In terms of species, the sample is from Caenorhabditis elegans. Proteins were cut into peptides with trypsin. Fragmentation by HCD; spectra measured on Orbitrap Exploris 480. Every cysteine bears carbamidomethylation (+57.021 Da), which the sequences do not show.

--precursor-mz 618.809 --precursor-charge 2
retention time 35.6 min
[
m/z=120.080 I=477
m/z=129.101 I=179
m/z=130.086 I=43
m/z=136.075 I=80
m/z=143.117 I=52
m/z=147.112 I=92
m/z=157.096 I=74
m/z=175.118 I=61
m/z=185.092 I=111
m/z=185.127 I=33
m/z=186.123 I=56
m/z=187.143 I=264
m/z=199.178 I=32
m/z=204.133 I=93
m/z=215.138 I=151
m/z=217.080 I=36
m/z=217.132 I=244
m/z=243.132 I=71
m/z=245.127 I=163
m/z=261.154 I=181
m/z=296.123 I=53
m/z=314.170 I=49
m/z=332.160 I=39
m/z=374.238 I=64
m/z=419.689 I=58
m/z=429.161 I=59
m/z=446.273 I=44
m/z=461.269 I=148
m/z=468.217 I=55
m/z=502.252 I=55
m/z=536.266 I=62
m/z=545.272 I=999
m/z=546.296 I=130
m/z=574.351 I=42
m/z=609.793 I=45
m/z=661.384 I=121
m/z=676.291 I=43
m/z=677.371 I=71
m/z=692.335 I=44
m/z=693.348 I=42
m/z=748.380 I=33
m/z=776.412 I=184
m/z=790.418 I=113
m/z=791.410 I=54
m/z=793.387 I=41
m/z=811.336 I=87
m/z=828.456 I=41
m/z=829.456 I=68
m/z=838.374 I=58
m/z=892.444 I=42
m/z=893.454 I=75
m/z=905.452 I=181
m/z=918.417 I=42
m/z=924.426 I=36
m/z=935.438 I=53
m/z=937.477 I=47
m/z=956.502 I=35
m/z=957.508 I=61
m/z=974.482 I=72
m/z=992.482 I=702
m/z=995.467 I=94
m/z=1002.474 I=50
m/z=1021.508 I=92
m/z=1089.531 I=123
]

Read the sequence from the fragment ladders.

The uncharged mass of the precursor at m/z 618.809 (2+) is 1235.603 Da.

y ions: C-terminus first, starting mass water plus a proton (19.018):
y1 147.112: +128.094 = K
y2 204.133: +57.021 = G
y3 261.154: +57.021 = G
y4 374.238: +113.084 = L/I
y5 461.269: +87.031 = S
y6 574.351: +113.082 = L/I
y7 661.384: +87.033 = S
y8 776.412: +115.028 = D
y9 905.452: +129.040 = E
y10 992.482: +87.030 = S
y11 1089.531: +97.049 = P
The gap from the last y ion to the whole peptide (MH+) is 147.08, which corresponds to F

b series read N-terminus first; origin at a proton (1.007):
b2 245.127: +244.120 = a gap that fits F + P, or L/I + M (order open)
b3 332.160: +87.033 = S

Peptide match FPSEDSISLGGK; calc. mass 1235.603 Da. Caveat: nothing in these steps tells L from I.

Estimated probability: 99%
Ion assignments:
* 120.080 = immonium F
* 129.101 = y1-H2O+
* 130.086 = y1-NH3+
* 147.112 = y1+
* 157.096 = internal PS-CO
* 185.092 = internal PS
* 186.123 = y2-H2O+
* 204.133 = y2+
* 217.080 = internal SE
* 217.132 = a2+
* 245.127 = b2+
* 261.154 = y3+
* 332.160 = b3+
* 374.238 = y4+
* 429.161 = internal PSED
* 461.269 = y5+
* 536.266 = y11-H2O++
* 545.272 = y11++
* 574.351 = y6+
* 661.384 = y7+
* 776.412 = y8+
* 905.452 = y9+
* 974.482 = y10-H2O+
* 992.482 = y10+
* 1089.531 = y11+